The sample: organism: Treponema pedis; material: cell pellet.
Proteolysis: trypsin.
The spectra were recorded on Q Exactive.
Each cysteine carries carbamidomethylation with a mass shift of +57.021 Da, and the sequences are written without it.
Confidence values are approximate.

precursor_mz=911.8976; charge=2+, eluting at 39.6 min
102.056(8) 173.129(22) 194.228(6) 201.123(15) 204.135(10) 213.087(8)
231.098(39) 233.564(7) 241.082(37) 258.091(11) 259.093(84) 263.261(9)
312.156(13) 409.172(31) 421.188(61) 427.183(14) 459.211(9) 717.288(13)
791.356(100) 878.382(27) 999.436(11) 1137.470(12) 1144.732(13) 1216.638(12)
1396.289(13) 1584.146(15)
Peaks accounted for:
y2 +GK: 204.135
y4 +GC: 421.188
y7 +PCI: 791.356
y8 +S: 878.382
b2 +EE: 259.093
b2-H2O: 241.082
b4-H2O: 427.183
a1: 102.056
a2: 231.098
int. SL-CO: 173.129
int. SL: 201.123
int. PC: 258.091
int. SLEE: 459.211
Ranking:
  EEVSLEEESPCIGCGK (0.90)
Elemental formula: C73H119N19O31S2
Monoisotopic mass: 1821.7761 Da
Mass error: +2.5 ppm
Share of listed intensity explained: 73%
Bond coverage: 5 of 15
Neutral mass: 1821.781 Da